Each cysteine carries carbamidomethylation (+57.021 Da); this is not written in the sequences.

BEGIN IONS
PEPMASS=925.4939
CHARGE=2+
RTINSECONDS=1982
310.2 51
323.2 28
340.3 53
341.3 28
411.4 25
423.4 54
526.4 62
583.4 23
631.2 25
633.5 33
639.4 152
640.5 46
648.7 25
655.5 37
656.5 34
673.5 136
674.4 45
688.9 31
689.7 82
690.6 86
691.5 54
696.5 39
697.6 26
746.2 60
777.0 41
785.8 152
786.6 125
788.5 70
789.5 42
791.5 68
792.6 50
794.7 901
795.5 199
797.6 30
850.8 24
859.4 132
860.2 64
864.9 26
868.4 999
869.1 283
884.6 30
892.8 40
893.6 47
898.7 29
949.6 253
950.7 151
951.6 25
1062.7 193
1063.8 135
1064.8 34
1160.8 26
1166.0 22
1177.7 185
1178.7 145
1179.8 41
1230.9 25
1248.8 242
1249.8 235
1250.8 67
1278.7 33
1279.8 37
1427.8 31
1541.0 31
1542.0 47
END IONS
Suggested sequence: DFPNKADLGTTGPIIYK - 0.99
Modifications: none
Monoisotopic mass: 1848.9622 Da
Error: +6.0 ppm
Matched intensity: 66%
Backbone bonds with an ion: 11 of 16
Observed mass: 1848.973 Da
Order not shown by the fragments: P3-K5, G9-T10, P13-I14, Y16-K17
Peak assignments:
- 310.2: y2+
- 423.4: y3+
- 633.5: y5+
- 655.5: b6-H2O+
- 673.5: b6+
- 674.4: b6+ 13C
- 690.6: y6+
- 785.8: y15-H2O++
- 788.5: b7+
- 789.5: b7+ 13C
- 791.5: y7+
- 794.7: y15++
- 868.4: y16++
- 884.6: b8-NH3+
- 949.6: y9+
- 950.7: y9+ 13C
- 1062.7: y10+
- 1063.8: y10+ 13C
- 1177.7: y11+
- 1178.7: y11+ 13C
- 1230.9: y12-H2O+
- 1248.8: y12+
- 1249.8: y12+ 13C
- 1427.8: b14+
- 1541.0: b15+

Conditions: Cell envelopes isolated by mechanical breakage and differential centrifugation, Triton X-100 autolysis, ultracentrifugation, CsCl and sucrose gradients; nozzle-enriched fractions or SDS-PAGE bands trypsin-digested; label-free LC-MS/MS on Orbitrap Elite. The proteins had been digested by trypsin. MS2 spectra: CID, acquired on LTQ Orbitrap Elite. Fragment m/z values are accurate only to about 0.5.